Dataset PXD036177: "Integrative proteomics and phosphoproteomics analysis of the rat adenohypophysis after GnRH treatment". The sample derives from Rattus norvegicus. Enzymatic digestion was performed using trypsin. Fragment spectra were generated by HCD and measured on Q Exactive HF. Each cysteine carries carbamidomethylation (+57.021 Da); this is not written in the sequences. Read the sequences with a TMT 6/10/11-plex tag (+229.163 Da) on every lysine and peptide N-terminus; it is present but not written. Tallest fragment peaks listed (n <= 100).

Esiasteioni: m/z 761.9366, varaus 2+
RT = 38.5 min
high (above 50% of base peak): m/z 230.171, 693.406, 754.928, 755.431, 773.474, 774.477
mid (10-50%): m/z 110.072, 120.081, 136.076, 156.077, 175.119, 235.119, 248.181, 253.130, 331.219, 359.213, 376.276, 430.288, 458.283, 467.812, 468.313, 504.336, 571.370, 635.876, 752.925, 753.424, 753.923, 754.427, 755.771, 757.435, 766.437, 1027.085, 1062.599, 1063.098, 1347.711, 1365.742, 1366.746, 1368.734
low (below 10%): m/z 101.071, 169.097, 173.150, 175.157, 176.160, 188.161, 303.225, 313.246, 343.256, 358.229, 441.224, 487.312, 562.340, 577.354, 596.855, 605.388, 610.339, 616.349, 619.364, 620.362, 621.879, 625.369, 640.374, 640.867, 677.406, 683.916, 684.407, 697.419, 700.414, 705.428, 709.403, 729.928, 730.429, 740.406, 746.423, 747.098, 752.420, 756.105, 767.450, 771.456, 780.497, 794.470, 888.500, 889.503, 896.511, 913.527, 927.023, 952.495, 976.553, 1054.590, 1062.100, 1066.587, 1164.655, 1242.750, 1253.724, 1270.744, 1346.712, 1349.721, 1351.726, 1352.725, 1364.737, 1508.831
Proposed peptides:
  EVLADRPLFPH (0.99)
Modified residues: only the fixed ones
Formula: C68[13C]4H112N17[15N]O18
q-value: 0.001
Source protein: Heterogeneous nuclear ribonucleoprotein U (Hnrnpu, Q6IMY8)
Protein positions: 411-421
Measured neutral mass: 1521.859 Da
Ions assigned:
ion	m/z
cleaved tag	230.171
y(2)	253.130
H immonium	110.072
precursor-NH3^2 iso1	753.923
b(1)	359.213
b(5)	757.435
precursor-NH3^2	753.424
a(1)	331.219
b(2)	458.283
F immonium	120.081
y(2)-H2O	235.119
y(6)	766.437
y(1)	156.077
a(2)	430.288
b(9)^2	635.876
b(3)	571.370
precursor-H2O^2	752.925
y(10)	1164.655
b(10)^2	684.407
b(9)	1270.744
b(8)^2	562.340
y(8)	952.495
a(9)	1242.750
b(6)-NH3	896.511
b(9)-NH3	1253.724
y(5)	610.339
b(6)	913.527